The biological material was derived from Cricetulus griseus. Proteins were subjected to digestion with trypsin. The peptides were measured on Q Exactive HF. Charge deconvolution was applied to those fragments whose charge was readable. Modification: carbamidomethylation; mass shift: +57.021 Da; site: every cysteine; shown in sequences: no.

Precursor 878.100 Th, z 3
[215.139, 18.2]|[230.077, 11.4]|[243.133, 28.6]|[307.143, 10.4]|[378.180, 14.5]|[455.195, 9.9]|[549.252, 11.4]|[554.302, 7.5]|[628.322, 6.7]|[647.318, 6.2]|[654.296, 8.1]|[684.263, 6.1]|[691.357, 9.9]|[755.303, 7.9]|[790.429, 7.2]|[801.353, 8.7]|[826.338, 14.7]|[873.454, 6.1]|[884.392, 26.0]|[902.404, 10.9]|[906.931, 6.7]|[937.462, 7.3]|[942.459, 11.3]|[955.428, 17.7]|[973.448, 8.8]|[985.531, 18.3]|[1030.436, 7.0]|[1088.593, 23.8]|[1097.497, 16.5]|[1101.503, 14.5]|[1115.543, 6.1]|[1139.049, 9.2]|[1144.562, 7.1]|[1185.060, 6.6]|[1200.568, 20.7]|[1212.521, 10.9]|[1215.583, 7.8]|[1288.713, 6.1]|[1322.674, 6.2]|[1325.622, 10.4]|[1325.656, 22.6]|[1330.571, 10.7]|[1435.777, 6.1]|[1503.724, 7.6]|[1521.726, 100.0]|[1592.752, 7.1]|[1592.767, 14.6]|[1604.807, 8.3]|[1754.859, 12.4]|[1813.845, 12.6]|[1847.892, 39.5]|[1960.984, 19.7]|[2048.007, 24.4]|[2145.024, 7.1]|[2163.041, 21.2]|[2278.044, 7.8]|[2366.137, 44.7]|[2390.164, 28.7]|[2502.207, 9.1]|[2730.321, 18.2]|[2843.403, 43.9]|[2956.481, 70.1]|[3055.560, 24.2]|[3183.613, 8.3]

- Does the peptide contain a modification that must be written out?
  No modification to report.

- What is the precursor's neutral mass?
  2631.278 Da [(m/z − 1.00728) × 3].

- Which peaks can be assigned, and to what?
  215.139 a2; 243.133 b2; 554.302 y4; 691.357 y5; 790.429 y6; 1088.593 y9; 1139.049 y20++; 1212.521 b11-NH3; 1288.713 y11; 1604.807 y14; 1847.892 y16; 1960.984 y17; 2048.007 y18; 2145.024 y19-H2O; 2163.041 y19; 2390.164 y21; 2502.207 y22-NH3

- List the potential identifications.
    IELNDSINENSDTVGQIVHYIMK, 99%

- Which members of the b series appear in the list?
  b2.

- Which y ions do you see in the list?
  y4, y5, y6, y9, y11, y14, y16, y17, y18, y19, y20 and y21.